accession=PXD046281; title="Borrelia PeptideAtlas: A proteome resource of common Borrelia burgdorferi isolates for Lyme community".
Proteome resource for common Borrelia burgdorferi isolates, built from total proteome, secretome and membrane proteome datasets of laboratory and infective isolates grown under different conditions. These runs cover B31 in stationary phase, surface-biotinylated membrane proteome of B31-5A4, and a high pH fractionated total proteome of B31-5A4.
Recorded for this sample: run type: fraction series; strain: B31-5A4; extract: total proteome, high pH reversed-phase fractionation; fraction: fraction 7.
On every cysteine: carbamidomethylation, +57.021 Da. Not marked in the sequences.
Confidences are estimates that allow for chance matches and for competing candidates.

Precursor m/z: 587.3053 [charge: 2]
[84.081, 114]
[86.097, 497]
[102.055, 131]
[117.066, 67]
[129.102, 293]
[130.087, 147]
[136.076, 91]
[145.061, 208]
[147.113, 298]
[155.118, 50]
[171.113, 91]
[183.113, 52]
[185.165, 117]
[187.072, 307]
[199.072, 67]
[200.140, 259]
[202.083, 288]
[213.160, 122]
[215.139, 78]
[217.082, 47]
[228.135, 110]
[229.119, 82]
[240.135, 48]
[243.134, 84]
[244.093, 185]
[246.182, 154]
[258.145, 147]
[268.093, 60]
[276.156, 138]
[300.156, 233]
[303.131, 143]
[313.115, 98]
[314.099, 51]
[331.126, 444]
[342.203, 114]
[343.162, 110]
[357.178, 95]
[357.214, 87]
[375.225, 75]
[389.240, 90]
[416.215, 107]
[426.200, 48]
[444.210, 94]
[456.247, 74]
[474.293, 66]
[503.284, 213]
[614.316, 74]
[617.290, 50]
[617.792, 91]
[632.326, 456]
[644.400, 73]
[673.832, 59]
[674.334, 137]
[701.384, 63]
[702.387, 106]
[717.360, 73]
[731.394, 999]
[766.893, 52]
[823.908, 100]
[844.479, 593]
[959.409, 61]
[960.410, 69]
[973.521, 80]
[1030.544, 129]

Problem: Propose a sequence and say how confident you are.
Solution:
  (+42.01)-SKNAVEQIDK (90%)

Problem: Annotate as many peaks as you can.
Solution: 84.081 -> imm(K-NH3); 86.097 -> imm(L/I); 102.055 -> a1; 129.102 -> y1-H2O; 130.087 -> y1-NH3; 147.113 -> y1; 240.135 -> b2-H2O; 258.145 -> b2; 300.156 -> int. AVE; 357.178 -> int. VEQ; 357.214 -> y3-H2O; 375.225 -> y3; 426.200 -> b4-NH3; 503.284 -> y4; 614.316 -> y5-H2O; 632.326 -> y5; 731.394 -> y6

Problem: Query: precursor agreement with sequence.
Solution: -6.5 ppm, based on a calculated m/z of 587.3091.

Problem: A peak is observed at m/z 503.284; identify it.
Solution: m/z 503.284 = y4; the last 4 residues (QIDK), charge 1+.